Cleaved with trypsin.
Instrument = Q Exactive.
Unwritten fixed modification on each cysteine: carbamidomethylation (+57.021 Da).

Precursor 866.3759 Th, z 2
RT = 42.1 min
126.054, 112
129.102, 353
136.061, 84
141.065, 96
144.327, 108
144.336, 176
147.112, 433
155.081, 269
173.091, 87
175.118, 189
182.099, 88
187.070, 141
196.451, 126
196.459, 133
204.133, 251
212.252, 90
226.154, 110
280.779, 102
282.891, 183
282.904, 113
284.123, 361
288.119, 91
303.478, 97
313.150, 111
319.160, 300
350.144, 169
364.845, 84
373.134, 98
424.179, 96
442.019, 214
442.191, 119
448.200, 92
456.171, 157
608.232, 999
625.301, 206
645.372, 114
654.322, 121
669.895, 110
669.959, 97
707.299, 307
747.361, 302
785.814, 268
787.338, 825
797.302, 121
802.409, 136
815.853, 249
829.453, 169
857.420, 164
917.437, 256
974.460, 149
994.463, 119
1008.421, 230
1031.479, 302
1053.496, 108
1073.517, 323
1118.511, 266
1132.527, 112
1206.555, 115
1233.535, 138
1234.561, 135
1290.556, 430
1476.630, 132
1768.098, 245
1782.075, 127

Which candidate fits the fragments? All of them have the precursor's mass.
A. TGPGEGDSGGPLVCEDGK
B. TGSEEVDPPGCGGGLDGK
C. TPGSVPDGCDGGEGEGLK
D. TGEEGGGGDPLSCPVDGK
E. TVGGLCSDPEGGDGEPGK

Answer: A

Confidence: very strong
Fragment assignments: 129.10 y(1)-H2O, 141.07 b(2)-H2O, 147.11 y(1), 155.08 internal-GP, 187.07 internal-GE, 204.13 y(2), 284.12 internal-PGE, 313.15 b(4), 319.16 y(3), 424.18 b(5)-H2O, 442.19 b(5), 448.20 y(4), 456.17 internal-PGEGD, 608.23 y(5), 707.30 y(6), 787.34 y(16) 2+, 797.30 b(10)-H2O, 815.85 y(17) 2+, 917.44 y(8), 974.46 y(9), 1031.48 y(10), 1118.51 y(11), 1233.54 y(12), 1290.56 y(13), 1476.63 y(15)